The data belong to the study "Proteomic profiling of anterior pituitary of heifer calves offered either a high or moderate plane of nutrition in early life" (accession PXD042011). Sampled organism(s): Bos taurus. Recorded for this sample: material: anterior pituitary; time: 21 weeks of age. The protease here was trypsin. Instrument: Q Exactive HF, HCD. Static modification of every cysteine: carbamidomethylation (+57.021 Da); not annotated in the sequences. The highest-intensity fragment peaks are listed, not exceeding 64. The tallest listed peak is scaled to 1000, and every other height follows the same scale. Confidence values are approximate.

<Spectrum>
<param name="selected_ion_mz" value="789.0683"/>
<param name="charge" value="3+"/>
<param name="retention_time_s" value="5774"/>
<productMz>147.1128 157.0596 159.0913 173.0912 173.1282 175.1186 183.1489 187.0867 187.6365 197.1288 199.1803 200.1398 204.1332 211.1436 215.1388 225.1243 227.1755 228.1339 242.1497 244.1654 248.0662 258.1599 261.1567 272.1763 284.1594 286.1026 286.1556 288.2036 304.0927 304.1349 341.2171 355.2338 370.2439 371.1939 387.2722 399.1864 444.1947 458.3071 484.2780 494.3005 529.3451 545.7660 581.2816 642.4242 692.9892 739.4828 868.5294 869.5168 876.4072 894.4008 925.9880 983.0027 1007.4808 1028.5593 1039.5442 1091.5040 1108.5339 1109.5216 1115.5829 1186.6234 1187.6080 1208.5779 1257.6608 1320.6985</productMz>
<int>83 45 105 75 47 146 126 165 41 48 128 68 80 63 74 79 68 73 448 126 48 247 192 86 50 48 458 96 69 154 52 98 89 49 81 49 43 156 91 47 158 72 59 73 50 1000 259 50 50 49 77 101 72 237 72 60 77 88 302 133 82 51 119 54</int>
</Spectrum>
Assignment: LQLEYCSLTAASCEPLAAVLR, 99%
Error: +0.6 ppm | Protein match: Ribonuclease inhibitor (RNH1, A0AAA9SSX1) | Taxon: Bos taurus | Residues whose order the peaks leave open: L1-Q2, Y5-S7
Peaks accounted for:
y(1) 175.1186
y(2) 288.2036
y(3) 387.2722
y(4) 458.3071
y(5) 529.3451
y(6) 642.4242
y(7) 739.4828
y(7)²⁺ 370.2439
y(8) 868.5294
y(9) 1028.5593
y(10) 1115.5829
y(11) 1186.6234
y(12) 1257.6608
b(2) 242.1497
b(3) 355.2338
b(4) 484.2780
b(7) 894.4008
b(8) 1007.4808
b(9) 1108.5339
b(2)-NH3 225.1243
b(9)-NH3 1091.5040
internal-TA 173.0912
internal-PL-CO 183.1489
internal-LT-H2O 197.1288
internal-PL 211.1436
internal-LT 215.1388
internal-QLE 371.1939